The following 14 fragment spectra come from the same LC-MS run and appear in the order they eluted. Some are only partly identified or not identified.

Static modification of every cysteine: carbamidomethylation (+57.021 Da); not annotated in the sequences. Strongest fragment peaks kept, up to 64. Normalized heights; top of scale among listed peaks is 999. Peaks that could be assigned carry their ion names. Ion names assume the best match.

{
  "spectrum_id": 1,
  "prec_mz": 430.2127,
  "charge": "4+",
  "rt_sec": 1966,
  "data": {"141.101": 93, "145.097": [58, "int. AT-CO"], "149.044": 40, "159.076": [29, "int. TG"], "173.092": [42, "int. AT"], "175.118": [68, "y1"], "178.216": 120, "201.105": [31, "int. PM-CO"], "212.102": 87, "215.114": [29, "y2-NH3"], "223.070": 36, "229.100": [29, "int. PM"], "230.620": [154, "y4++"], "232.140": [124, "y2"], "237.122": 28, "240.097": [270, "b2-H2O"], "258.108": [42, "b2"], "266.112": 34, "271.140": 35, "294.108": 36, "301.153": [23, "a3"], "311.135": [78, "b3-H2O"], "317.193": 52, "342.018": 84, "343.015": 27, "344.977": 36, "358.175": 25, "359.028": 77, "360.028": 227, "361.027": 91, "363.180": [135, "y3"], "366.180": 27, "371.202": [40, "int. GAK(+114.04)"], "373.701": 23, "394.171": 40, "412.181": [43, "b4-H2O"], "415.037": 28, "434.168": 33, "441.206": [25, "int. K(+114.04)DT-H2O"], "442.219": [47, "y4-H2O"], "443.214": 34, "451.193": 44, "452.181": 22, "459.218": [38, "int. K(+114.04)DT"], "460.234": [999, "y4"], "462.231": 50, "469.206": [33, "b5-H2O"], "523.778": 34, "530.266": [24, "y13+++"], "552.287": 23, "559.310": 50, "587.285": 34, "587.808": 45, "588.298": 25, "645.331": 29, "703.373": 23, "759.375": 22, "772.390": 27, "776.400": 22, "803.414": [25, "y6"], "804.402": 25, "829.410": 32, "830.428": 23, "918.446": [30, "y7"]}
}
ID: EQATGAK(+114.04)DTK(+114.04)PMGR (prob. 85%)
Mods: a diglycine remnant of ubiquitin on K7 and a diglycine remnant of ubiquitin on K10
Backbone bonds with an ion: 8 of 13
Protein match: Induced myeloid leukemia cell differentiation protein Mcl-1 (MCL1, Q07820)
Residues: 188-201
Protein's organism: Homo sapiens

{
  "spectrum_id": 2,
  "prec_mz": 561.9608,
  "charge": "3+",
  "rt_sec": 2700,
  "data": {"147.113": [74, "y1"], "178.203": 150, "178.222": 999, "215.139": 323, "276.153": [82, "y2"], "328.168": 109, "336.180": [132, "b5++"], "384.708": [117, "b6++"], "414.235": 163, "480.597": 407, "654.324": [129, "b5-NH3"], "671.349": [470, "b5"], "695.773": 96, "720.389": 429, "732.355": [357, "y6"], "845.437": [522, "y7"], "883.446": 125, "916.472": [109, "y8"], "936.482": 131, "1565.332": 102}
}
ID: IK(+114.04)NSNPALNDNLEK (prob. 90%)
Mods: a diglycine remnant of ubiquitin on K2
Backbone bonds with an ion: 6 of 13
Protein match: Chloride intracellular channel protein 1 (CLIC1, O00299)
Residues: 118-131
Protein's organism: Homo sapiens

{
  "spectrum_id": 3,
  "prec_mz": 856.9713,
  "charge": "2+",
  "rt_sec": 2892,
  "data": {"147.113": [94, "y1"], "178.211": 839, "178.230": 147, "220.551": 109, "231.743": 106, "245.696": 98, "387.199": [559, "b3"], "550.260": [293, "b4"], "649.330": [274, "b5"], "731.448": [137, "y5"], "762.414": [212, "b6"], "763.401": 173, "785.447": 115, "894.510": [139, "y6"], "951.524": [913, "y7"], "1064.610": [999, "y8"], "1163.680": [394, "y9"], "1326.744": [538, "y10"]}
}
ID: SGK(+114.04)YVLGYK(+114.04)QTLK (prob. 90%)
Mods: a diglycine remnant of ubiquitin on K3 and a diglycine remnant of ubiquitin on K9
Backbone bonds with an ion: 7 of 12
Protein match: Large ribosomal subunit protein eL30 (RPL30, P62888)
Residues: 24-36
Protein's organism: Homo sapiens

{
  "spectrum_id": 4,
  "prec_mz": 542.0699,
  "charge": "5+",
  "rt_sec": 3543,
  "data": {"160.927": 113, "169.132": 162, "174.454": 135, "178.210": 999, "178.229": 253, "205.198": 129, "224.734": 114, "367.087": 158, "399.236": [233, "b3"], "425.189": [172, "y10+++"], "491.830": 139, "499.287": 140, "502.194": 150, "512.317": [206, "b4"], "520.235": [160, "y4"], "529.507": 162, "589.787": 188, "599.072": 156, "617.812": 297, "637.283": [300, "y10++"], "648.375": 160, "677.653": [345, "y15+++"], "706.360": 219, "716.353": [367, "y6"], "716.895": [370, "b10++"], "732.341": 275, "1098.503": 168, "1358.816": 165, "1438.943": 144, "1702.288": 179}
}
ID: RLELYFRPK(+114.04)DPYCHPVCANR via the M+1 peak (prob. 90%)
Mods: a diglycine remnant of ubiquitin on K9
Backbone bonds with an ion: 6 of 19
Protein match: General transcription factor 3C polypeptide 5 (GTF3C5, Q9Y5Q8)
Residues: 59-78
Protein's organism: Homo sapiens

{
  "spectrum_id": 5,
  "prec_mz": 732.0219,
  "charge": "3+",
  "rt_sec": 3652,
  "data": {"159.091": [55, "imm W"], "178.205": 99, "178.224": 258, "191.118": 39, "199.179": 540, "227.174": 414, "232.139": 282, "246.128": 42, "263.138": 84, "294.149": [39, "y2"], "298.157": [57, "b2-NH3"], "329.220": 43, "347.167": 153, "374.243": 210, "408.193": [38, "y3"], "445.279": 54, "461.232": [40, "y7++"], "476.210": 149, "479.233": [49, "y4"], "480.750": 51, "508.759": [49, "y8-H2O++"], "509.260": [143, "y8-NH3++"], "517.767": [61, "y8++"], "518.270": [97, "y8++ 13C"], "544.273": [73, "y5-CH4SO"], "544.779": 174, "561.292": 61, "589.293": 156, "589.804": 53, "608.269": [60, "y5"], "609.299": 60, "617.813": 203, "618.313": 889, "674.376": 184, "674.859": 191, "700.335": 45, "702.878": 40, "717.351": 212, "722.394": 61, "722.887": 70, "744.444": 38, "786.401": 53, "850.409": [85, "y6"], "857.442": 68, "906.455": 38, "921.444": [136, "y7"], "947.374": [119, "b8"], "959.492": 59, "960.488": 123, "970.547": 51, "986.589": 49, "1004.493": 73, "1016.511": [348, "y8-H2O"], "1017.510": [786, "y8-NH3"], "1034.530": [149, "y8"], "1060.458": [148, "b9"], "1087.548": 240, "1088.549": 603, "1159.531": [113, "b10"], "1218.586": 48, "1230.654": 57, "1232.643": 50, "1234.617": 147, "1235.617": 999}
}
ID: WKDSDEADLVLAK(+114.04)EANM(+15.99)K via the M+1 peak (prob. 99%)
Mods: a diglycine remnant of ubiquitin on K13 and oxidation on M17
Backbone bonds with an ion: 9 of 17
Protein match: Chromobox protein homolog 3 (CBX3, Q13185)
Residues: 142-159
Protein's organism: Homo sapiens

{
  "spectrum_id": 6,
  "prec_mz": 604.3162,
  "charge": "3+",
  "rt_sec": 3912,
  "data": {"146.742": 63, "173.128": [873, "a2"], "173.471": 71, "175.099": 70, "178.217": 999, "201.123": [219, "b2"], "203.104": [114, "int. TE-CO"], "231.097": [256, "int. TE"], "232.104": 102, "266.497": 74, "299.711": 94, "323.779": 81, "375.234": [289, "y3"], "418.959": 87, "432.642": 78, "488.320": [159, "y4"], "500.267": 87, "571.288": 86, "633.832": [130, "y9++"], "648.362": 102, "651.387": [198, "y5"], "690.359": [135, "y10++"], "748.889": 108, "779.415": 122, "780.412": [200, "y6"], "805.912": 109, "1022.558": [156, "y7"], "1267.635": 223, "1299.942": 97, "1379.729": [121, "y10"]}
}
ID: TVTEIDEK(+114.04)EYISLR via the M+1 peak (prob. 99%)
Mods: a diglycine remnant of ubiquitin on K8
Backbone bonds with an ion: 8 of 13
Protein match: Proteasome activator complex subunit 3 (PSME3, P61289)
Residues: 205-218
Protein's organism: Homo sapiens

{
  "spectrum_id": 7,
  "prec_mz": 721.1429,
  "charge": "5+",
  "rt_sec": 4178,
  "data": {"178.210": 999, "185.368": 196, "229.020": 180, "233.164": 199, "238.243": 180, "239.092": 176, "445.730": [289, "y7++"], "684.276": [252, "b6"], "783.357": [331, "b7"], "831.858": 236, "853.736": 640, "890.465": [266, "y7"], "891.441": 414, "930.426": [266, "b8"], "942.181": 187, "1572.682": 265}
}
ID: HISEGCVFIYCQVGEK(+114.04)PYWKDPNNDFRK via the M+1 peak (prob. 30%); HISEGCVFIYCQVGEKPYWK(+114.04)DPNNDFRK via the M+1 peak (prob. 30%)
The fragments leave the site open.

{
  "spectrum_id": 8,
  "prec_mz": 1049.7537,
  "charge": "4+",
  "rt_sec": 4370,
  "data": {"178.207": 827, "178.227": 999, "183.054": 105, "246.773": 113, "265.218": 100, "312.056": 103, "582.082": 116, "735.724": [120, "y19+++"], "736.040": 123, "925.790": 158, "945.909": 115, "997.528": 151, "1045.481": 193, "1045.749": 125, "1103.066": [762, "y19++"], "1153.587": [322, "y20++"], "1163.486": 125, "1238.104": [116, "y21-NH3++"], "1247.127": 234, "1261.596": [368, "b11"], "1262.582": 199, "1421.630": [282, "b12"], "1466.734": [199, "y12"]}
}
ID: AFQYVETHGEVCPANWTPDSPTIKPSPAASK(+114.04)EYFQK via the M+1 peak (prob. 55%)

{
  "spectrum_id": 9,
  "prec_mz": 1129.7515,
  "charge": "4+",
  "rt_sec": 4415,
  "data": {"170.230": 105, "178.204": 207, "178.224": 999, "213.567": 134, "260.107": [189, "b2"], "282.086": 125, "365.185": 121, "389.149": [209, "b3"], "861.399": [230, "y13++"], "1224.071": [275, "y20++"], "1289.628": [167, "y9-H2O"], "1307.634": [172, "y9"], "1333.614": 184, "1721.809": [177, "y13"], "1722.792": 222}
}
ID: MQELYGDGKDGDTQTDAGGEPDSLGQQPTDTPYEWDLDK(+114.04)K via the M+1 peak (prob. 60%)

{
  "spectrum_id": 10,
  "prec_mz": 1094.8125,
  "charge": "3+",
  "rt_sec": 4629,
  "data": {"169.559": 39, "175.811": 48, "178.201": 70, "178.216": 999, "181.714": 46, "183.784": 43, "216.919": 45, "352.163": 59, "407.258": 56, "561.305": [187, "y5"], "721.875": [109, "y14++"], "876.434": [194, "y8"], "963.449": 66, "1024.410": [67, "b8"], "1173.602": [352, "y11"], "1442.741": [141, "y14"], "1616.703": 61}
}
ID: DCGSQK(+114.04)YAYFN(+0.98)GCSSPTAPLSPMSPPGYK (prob. 55%)

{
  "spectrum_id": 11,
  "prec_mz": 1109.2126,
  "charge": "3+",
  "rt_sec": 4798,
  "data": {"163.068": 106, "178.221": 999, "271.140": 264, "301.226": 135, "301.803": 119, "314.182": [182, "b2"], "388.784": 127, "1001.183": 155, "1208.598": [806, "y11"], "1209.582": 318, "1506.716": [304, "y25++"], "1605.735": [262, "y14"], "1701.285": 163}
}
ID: AK(+114.04)PEPDILEEEK(+114.04)IYAYPSNITSETGFR (prob. 35%)

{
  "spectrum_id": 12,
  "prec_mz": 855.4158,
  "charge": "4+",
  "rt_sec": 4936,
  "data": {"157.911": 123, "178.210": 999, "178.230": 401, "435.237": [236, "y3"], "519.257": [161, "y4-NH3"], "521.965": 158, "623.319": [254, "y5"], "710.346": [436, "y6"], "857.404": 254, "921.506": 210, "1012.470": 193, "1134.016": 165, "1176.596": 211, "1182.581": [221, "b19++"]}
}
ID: ASVWQK(+114.04)DQLVTQLHWQEN(+0.98)GPTFSSTPYR (prob. 50%)

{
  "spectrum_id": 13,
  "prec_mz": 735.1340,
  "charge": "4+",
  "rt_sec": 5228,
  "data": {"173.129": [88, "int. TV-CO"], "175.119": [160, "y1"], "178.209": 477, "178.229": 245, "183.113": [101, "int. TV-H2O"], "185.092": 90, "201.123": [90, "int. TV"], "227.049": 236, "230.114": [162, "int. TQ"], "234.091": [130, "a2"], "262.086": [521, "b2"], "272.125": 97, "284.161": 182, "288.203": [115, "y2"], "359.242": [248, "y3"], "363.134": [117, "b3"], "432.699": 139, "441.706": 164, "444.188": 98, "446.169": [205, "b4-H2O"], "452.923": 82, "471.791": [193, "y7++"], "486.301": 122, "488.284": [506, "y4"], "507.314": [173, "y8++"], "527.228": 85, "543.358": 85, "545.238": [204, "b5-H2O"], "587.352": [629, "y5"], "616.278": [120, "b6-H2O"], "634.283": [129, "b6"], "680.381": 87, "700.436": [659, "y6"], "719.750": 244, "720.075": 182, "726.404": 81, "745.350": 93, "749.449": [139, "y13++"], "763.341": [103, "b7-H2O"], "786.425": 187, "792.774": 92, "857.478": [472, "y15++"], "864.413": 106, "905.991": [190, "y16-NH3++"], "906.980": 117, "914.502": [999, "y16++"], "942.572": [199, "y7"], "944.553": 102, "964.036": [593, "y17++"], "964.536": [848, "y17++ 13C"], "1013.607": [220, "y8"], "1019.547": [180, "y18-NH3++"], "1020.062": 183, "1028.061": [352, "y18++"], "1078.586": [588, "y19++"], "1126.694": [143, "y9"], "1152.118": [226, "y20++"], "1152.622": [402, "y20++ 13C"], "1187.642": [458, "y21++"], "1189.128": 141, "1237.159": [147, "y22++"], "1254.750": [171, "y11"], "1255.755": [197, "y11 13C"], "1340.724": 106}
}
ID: TCTTVAFTQVNSEDKGALAK(+114.04)LVEAIR via the M+1 peak (prob. 99%)
Mods: a diglycine remnant of ubiquitin on K20
Backbone bonds with an ion: 21 of 25
Protein match: Large ribosomal subunit protein eL8 (RPL7A, P62424)
Residues: 198-223
Protein's organism: Homo sapiens

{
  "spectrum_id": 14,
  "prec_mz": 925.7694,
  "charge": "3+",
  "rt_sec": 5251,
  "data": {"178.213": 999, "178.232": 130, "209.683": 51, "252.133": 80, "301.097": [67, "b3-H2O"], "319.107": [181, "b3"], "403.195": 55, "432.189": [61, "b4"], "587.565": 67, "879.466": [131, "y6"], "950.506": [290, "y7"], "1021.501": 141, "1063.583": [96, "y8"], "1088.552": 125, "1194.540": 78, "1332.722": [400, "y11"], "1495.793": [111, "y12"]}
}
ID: CSAIWSEDGCIYPATIASIDFK(+114.04)R via the M+1 peak (prob. 90%)
Mods: a diglycine remnant of ubiquitin on K22
Backbone bonds with an ion: 7 of 22
Protein match: Survival motor neuron protein (SMN1, Q16637)
Residues: 98-120
Protein's organism: Homo sapiens

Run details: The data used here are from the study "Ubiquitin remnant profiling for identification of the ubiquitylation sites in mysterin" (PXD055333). The analysed material came from Homo sapiens. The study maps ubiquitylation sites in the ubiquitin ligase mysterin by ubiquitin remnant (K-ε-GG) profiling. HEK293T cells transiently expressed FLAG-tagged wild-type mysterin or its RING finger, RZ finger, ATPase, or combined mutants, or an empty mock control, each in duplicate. Experimental condition: strain: HEK293T; material: cells; extract: K-ε-GG ubiquitin remnant peptide enrichment. Digestion protease: trypsin. The measurements used Orbitrap Fusion Lumos as the mass spectrometer and HCD for fragmentation.